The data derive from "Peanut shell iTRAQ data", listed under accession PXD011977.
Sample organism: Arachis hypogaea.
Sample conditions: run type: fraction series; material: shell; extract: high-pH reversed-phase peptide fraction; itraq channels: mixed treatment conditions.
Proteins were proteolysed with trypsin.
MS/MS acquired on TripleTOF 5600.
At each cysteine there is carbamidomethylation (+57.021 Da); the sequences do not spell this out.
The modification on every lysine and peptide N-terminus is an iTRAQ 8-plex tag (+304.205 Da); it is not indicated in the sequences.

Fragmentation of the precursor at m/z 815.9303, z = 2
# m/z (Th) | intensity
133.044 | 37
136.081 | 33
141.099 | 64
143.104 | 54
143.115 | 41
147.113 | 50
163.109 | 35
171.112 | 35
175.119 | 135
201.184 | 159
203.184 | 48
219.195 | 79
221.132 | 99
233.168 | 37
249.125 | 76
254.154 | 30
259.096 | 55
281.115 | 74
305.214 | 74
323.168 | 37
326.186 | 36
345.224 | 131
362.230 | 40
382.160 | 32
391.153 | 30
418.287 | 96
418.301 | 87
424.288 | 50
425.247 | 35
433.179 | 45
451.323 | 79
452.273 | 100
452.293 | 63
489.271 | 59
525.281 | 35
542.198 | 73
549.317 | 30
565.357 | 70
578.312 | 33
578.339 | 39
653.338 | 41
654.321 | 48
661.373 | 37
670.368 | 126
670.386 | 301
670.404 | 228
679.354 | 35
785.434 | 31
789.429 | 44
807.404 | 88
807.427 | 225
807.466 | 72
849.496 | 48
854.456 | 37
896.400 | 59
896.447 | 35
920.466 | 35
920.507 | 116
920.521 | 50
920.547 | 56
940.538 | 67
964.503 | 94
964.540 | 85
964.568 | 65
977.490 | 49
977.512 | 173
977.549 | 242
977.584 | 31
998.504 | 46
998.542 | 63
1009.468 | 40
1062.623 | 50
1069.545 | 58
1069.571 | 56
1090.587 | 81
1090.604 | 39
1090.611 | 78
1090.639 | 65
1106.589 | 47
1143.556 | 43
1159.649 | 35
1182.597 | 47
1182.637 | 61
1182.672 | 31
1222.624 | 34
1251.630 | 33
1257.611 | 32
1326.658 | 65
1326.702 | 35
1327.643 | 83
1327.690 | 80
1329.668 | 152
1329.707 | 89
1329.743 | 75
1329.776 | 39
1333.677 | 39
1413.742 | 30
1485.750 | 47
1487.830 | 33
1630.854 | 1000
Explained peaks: y1 (175.119), cleaved tag (305.214), b1 (362.230), y8^2 (489.271), y4 (549.317), precursor-17^2 (807.427), b5 (854.456), y8 (977.549), y9 (1106.589), y10-18 (1251.630), b9-17 (1326.658)
First choice: GYEVTVENFLR
Match probability: 90%
Mods: only the fixed ones
Formula: C67[13C]7H115N18[15N]O22
Error: -12.8 ppm
Cleavages seen: 6 of 10
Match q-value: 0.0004
Measured neutral mass: 1629.846 Da
Order not shown by the fragments: V4-T5, V6-E7, N8-L10